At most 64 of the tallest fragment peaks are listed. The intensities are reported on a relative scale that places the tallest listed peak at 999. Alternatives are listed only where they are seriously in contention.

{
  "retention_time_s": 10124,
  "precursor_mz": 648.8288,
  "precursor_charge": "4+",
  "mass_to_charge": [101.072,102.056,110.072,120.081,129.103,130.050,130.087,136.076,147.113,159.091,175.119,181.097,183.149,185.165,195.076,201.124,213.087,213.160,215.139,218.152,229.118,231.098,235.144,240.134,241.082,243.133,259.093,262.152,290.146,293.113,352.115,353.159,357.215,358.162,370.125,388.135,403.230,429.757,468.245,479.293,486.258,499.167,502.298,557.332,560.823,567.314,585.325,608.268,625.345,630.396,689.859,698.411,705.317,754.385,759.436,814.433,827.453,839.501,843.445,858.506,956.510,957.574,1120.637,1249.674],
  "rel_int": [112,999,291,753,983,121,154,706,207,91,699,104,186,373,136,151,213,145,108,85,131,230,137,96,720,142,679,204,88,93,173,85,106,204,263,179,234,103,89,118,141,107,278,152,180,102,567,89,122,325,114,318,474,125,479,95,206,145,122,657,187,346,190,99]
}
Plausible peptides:
1) KVEEVLEEEEEEYVVEKVLDR (prob. 99%)
Modified residues: none
Molecular formula: C113H182N26O43
Theoretical neutral mass: 2591.2854 Da
Matched intensity: 67%
Protein: Chromobox protein homolog 1 (CBX1, P83916)
Species: Homo sapiens
Order not fixed by the main ion series: K1-E3
Fragment annotation: 102.056 -> immonium E, 136.076 -> immonium Y, 175.119 -> y1, 185.165 -> internal-VL-CO, 201.124 -> internal-VE-CO, 213.160 -> internal-VL, 215.139 -> internal-LE-CO, 229.118 -> internal-VE, 231.098 -> internal-EE-CO, 241.082 -> internal-EE-H2O, 243.133 -> internal-LE, 259.093 -> internal-EE, 290.146 -> y2, 293.113 -> internal-EY, 357.215 -> b3, 358.162 -> internal-VEE, 370.125 -> internal-EEE-H2O, 388.135 -> internal-EEE, 403.230 -> y3, 429.757 -> y7(2+), 468.245 -> b4-H2O, 479.293 -> y8(2+), 486.258 -> b4, 502.298 -> y4, 557.332 -> a5, 560.823 -> y9(2+), 567.314 -> b5-H2O, 585.325 -> b5, 625.345 -> y10(2+), 630.396 -> y5, 689.859 -> y11(2+), 698.411 -> b6, 754.385 -> y12(2+), 759.436 -> y6, 827.453 -> b7, 858.506 -> y7, 957.574 -> y8, 1120.637 -> y9, 1249.674 -> y10

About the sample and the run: Derived from Homo sapiens. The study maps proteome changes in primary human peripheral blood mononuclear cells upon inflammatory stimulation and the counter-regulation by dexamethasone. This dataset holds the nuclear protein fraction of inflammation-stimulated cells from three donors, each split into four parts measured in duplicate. Experimental condition: material: peripheral blood mononuclear cells; treatment: inflammatory stimulation; extract: nuclear proteins; method: Q Exactive LC-MS/MS. The enzyme used for digestion was trypsin. The experiment used HCD for fragmentation.